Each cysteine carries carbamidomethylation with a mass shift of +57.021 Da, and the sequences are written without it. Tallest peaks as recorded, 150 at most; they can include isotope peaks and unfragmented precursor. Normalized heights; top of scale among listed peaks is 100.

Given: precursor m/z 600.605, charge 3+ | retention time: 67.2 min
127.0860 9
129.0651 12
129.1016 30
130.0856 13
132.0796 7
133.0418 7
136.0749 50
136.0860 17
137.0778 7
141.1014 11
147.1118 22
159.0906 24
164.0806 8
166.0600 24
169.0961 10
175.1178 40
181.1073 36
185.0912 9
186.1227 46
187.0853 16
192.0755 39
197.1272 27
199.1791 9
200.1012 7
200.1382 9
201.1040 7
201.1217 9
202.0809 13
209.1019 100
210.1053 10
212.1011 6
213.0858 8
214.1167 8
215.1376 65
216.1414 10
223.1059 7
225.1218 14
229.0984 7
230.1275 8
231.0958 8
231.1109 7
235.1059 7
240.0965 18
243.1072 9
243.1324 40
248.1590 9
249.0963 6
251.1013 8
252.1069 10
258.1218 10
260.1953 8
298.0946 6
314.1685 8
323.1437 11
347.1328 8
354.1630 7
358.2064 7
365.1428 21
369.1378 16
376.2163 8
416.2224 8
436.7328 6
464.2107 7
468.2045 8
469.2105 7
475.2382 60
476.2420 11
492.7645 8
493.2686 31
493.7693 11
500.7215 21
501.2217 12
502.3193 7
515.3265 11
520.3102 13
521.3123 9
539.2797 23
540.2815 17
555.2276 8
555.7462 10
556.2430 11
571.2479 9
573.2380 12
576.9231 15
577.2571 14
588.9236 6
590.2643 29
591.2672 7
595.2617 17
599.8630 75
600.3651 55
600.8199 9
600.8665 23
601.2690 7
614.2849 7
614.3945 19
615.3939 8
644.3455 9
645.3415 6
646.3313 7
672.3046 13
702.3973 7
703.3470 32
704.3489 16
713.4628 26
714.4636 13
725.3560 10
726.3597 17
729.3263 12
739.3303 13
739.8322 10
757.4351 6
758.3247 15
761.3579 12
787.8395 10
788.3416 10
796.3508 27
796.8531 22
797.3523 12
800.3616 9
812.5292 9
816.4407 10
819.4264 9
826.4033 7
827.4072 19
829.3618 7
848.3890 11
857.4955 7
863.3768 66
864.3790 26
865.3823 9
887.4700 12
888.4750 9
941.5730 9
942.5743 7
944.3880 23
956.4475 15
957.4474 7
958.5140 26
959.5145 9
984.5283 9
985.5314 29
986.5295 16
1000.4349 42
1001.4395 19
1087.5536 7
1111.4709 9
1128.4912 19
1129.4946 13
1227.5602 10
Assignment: AHNSYVQHCIDWNR
Est. probability: 99%
Mods: only the fixed ones; Molecular formula: C77H110N26O23S; Calculated mass: 1798.7958 Da; Intensity explained: 39%; Backbone bonds with an ion: 11 of 13; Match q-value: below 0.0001; Organism: Sparus aurata; Precursor neutral mass: 1798.793 Da
What each peak is: 133.04 immonium C(cam) | 136.07 immonium Y | 137.08 immonium Y 13C | 159.09 immonium W | 175.12 y1 | 181.11 a2 | 209.10 b2 | 210.11 b2 13C | 323.14 b3 | 347.13 internal NSY-H2O | 365.14 internal NSY | 464.21 internal NSYV | 475.24 y3 | 476.24 y3 13C | 500.72 y7++ | 501.22 y7++ 13C | 555.23 b5-H2O | 555.75 y8-H2O++ | 556.24 y8-H2O++ 13C | 573.24 b5 | 576.92 y13+++ | 577.26 y13+++ 13C | 590.26 y4 | 591.27 y4 13C | 614.28 y9++ | 672.30 b6 | 703.35 y5 | 704.35 y5 13C | 739.33 y11++ | 739.83 y11++ 13C | 787.84 y12-NH3++ | 788.34 y12-NH3++ 13C | 796.35 y12++ | 796.85 y12++ 13C | 797.35 y12++ 13C2 | 800.36 b7 | 863.38 y6 | 864.38 y6 13C | 865.38 y6 13C2 | 1000.43 y7 | 1001.44 y7 13C | 1111.47 y8-NH3 | 1128.49 y8 | 1129.49 y8 13C | 1227.56 y9

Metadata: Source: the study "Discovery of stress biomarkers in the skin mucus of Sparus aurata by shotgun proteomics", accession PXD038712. The sample material stems from Sparus aurata. The sample: material: skin mucus; treatment: repeated net-handling. Digestion protease: trypsin. Mass spectrometer used: Q Exactive.